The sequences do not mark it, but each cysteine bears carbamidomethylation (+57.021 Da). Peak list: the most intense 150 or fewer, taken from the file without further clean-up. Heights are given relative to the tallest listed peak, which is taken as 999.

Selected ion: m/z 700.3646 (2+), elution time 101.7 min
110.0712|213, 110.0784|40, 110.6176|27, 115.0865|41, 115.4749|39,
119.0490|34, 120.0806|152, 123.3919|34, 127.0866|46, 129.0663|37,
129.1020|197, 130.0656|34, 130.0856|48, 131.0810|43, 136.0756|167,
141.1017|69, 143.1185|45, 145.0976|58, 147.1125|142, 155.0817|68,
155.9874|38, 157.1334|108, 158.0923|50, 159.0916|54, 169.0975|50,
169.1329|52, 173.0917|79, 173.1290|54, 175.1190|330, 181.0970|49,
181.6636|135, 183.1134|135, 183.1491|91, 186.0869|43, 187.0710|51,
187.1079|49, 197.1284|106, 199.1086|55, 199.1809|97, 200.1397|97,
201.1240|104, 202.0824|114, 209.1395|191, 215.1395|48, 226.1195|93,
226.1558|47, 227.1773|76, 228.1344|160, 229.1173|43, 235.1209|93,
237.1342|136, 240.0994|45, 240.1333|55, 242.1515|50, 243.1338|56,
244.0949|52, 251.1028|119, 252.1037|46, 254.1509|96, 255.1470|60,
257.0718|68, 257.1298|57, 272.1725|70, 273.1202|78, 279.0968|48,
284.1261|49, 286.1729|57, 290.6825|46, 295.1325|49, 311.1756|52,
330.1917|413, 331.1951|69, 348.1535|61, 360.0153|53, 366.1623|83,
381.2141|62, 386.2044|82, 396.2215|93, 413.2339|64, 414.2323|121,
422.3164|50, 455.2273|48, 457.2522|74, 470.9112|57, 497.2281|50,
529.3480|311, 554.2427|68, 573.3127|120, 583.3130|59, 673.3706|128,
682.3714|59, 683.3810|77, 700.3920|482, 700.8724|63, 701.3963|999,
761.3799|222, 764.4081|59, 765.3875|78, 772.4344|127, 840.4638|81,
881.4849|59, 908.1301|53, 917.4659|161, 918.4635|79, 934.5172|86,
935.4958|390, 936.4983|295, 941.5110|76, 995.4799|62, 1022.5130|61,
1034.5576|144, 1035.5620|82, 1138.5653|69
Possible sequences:
* MPHVYVTATQPR [0.95]
Error: +4.9 ppm
Share of listed intensity explained: 19%
Bond coverage: 6 of 11
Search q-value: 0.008
Protein's organism: Mycobacterium tuberculosis
Order taken from the database: M1-H3, T7-Q10
Peak identities: y8 935.50; y1 175.12; y8 iso1 936.50; H immonium 110.07; Y immonium 136.08; y9 1034.56; y6 673.37; y7 772.43; b3 366.16; y9 iso1 1035.56; y2 272.17; b3-H2O 348.15; y2-NH3 255.15; y1-NH3 158.09

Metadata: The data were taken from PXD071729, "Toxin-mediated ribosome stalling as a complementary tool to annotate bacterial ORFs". Sample origin: Mycobacterium tuberculosis H37Rv. Digested with trypsin. The peptides were measured on Orbitrap Eclipse.